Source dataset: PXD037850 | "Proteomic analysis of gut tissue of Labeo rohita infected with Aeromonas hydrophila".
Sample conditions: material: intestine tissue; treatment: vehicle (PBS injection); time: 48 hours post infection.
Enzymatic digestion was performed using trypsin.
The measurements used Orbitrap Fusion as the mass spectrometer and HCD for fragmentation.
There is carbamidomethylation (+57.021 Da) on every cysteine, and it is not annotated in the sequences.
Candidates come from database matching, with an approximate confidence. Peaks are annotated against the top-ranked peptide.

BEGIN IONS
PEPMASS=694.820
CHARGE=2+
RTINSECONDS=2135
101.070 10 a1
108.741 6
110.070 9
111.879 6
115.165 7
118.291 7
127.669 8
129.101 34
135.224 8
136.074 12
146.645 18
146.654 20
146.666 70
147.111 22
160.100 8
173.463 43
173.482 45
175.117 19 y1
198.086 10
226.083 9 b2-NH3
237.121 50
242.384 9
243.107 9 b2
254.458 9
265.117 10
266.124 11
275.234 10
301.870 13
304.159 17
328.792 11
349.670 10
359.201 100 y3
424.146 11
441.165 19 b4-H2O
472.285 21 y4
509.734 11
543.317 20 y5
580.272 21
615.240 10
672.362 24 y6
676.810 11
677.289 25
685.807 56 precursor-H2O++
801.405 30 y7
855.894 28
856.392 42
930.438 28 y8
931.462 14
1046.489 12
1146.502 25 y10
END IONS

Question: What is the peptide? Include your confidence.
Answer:
1. QNTDEEEAIPSR | 99%

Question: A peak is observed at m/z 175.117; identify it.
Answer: m/z 175.117 = y1; the last residue (R), charge 1+.

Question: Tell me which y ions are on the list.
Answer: y1, y3, y4, y5, y6, y7, y8 and y10.

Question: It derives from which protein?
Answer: Tyrosine--tRNA ligase (H4Q32_006015, A0ABQ8LQ00), residues 419 to 430 (shared; other genes: 1).

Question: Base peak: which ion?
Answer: Ion y3 is the peak at m/z 359.201: the last 3 residues (PSR), charge 1+.